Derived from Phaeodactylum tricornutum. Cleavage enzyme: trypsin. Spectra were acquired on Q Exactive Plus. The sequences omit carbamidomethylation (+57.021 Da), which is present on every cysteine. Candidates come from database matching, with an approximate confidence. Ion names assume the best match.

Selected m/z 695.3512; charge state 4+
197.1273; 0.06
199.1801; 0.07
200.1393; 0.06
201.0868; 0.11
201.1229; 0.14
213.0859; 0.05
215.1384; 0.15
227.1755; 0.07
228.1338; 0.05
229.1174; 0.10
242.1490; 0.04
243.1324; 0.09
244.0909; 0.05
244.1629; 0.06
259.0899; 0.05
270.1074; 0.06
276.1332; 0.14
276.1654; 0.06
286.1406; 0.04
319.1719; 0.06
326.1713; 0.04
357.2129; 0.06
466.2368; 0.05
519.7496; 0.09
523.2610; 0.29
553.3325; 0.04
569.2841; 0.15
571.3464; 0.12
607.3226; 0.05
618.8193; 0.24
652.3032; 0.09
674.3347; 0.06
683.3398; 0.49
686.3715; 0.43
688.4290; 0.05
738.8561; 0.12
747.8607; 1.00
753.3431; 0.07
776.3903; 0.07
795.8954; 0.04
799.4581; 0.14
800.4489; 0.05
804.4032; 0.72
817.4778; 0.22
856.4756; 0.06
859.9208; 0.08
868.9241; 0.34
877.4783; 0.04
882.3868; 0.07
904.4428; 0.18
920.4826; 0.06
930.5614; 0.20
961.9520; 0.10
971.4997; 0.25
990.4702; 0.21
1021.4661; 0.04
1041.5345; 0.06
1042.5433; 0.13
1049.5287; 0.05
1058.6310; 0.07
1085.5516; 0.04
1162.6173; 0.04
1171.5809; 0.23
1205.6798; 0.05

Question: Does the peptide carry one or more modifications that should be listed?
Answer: Negative.

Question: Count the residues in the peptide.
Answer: The peptide has 25 residues.

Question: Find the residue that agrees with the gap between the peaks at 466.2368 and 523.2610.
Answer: The two peaks differ by 57.0242; this matches glycine (G), residue mass 57.0215.

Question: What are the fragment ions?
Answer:
- y13^2, 747.8607
- y14^2, 804.4032
- y12^2, 683.3398
- b6, 686.3715
- y15^2, 868.9241
- y5, 523.2610
- b9, 971.4997
- y11^2, 618.8193
- b11, 1171.5809
- y18^2, 990.4702
- y16^2, 904.4428
- int(TI), 215.1384
- y10^2, 569.2841
- b7, 799.4581
- int(VE-28), 201.1229
- b10, 1042.5433
- y13-18^2, 738.8561
- b5, 571.3464
- int(AE), 201.0868
- int(VE), 229.1174
- y17^2, 961.9520
- y9^2, 519.7496
- int(EI), 243.1324
- y6, 652.3032
- y15-18^2, 859.9208
- y8, 882.3868
- y12-18^2, 674.3347
- b8, 856.4756
- y3, 319.1719
- int(TI-18), 197.1273
- b3, 357.2129
- int(GDA), 244.0909
- y4, 466.2368
- int(EE), 259.0899
- int(DIG), 286.1406
- y14-17^2, 795.8954
- y9-17, 1021.4661
- b5-18, 553.3325

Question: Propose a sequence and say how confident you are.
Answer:
#1 KVETIDIGDAEIEEVVRETEGFSGR - 0.99

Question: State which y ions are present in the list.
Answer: y3, y4, y5, y6, y8, y9, y10, y11, y12, y13, y14, y15, y16, y17 and y18.

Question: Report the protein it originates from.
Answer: AAA+ ATPase domain-containing protein (PHATRDRAFT_44478, B7FU93), residues 489 to 513.